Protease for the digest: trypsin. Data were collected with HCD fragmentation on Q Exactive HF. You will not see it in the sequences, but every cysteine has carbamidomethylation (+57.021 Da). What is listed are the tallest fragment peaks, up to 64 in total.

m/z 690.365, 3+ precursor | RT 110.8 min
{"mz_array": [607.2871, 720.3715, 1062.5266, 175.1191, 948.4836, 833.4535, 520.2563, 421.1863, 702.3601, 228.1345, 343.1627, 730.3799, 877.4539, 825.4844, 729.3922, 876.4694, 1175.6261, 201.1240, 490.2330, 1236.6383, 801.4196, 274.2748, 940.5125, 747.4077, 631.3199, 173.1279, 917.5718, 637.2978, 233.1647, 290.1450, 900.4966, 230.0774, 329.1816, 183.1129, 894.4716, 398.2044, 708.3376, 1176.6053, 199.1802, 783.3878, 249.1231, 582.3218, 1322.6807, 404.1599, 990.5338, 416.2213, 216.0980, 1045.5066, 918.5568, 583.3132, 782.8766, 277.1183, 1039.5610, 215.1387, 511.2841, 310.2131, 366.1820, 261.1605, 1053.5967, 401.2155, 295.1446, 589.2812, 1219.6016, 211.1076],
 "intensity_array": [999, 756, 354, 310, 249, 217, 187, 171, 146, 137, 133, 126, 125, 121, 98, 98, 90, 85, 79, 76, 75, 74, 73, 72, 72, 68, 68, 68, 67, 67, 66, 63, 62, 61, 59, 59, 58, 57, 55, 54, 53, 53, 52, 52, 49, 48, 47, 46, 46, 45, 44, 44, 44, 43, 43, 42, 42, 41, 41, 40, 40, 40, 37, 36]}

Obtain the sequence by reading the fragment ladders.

The precursor ion at m/z 690.365 carries charge 3+, so its neutral mass is 2068.073 Da.

y series, reading in from the C-terminus, initial value water plus a proton (19.018):
y1 175.1191: +156.1013 = R
y2 290.1450: +115.0259 = D
y3 421.1863: +131.0413 = M
y4 520.2563: +99.0700 = V
y5 607.2871: +87.0308 = S
y6 720.3715: +113.0844 = L/I
y7 833.4535: +113.0820 = L/I
y8 948.4836: +115.0301 = D
y9 1062.5266: +114.0430 = N
y11 1322.6807: +260.1541 = a gap that fits F + L/I (order open)
Step from the last y ion to MH+: 746.40 = an unresolved gap

b series, N-terminal residue first, counted from a proton (1.007):
b2 228.1345: +227.1272 = a gap that fits A + R, or L/I + N, or Q + V (order open)
b3 329.1816: +101.0471 = T
b? 747.4077: +418.2261 = an unresolved gap
b? 894.4716: +147.0639 = F
b? 1236.6383: +342.1667 = a gap that fits R + W (order open)

The complement of y 1062.5266 lies 113.09 from b 894.4716: L/I

What the steps support is {227.1272}T{418.2261}FLNDLLSVMDR; they leave the rest open. L is written for L/I.

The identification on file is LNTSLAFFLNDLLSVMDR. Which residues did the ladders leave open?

LN accounts for the 227.1272 gap (calc. 227.127).
SLAF accounts for the 418.2261 gap (calc. 418.222).
Calculated mass 2068.066 Da; observed 2068.073 Da.

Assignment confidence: confident, 99%
Explained peaks: 173.1279: internal-SL-CO, 175.1191: y1, 183.1129: internal-SL-H2O, 201.1240: internal-SL, 211.1076: b2-NH3, 216.0980: internal-NT, 228.1345: b2, 230.0774: internal-ND, 233.1647: internal-FL-CO, 261.1605: internal-FL, 290.1450: y2, 295.1446: y5-H2O++, 329.1816: b3, 343.1627: internal-LND, 366.1820: internal-AFF, 398.2044: b4-H2O, 404.1599: y3-NH3, 421.1863: y3, 490.2330: internal-FLND, 511.2841: b5-H2O, 520.2563: y4, 582.3218: b6-H2O, 583.3132: b6-NH3, 589.2812: y5-H2O, 607.2871: y5, 702.3601: y6-H2O, 720.3715: y6, 729.3922: b7-H2O, 730.3799: b7-NH3, 747.4077: b7, 833.4535: y7, 876.4694: b8-H2O, 877.4539: b8-NH3, 894.4716: b8, 948.4836: y8, 990.5338: b9-NH3, 1045.5066: y9-NH3, 1062.5266: y9, 1219.6016: b11-NH3, 1236.6383: b11, 1322.6807: y11